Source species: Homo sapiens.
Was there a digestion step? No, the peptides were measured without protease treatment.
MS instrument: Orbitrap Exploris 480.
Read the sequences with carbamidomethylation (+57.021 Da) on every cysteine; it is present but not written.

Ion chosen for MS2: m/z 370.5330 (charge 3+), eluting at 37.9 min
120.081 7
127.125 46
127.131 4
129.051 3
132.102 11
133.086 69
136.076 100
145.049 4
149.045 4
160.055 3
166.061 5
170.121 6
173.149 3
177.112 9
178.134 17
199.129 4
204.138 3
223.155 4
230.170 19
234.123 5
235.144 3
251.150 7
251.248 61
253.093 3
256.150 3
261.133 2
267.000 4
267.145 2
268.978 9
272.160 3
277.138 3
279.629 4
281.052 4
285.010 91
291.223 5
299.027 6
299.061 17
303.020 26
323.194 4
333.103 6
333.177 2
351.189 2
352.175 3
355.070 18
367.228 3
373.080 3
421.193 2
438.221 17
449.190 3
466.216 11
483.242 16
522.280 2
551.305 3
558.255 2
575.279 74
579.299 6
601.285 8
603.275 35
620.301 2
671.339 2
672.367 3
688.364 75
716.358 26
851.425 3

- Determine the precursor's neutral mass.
  Computed: 1108.577 Da. Method: (m/z − 1.00728) × 3.

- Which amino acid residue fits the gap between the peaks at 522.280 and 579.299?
  The residue matching the gap of 57.019 is glycine (G), residue mass 57.021.

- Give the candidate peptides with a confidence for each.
  1. LHDRGHYVL (prob. 0.95)

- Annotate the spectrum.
  y1 132.10
Y immonium 136.08
a2 223.16
b2 251.15
b4 522.28
a5 551.31
b5 579.30
a6 688.36
b6 716.36